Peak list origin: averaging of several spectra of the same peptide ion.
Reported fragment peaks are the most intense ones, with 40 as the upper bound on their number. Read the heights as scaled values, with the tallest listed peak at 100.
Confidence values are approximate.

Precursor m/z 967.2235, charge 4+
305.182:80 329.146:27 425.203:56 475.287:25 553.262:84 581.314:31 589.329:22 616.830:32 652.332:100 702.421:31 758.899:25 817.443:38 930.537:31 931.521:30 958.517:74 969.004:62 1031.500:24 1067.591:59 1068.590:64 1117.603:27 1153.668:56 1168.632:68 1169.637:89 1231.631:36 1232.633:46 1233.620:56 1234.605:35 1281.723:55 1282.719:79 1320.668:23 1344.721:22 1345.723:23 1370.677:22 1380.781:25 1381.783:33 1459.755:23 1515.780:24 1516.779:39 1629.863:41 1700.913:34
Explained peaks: 1233.620 is y13, 1232.633 is b12, 1234.605 is y13 13C, 616.830 is b12++, 581.314 is b11++, 702.421 is b7-NH3, 1345.723 is b13, 1370.677 is y14
Rank 1: ALLNLGHTFGHAIEAEMGYGNWLHGEAVAAGMVMAAR (low, 60%); alternatively none of these (low, 40%)

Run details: The origin of the sample is Escherichia coli. Fragmentation type: HCD.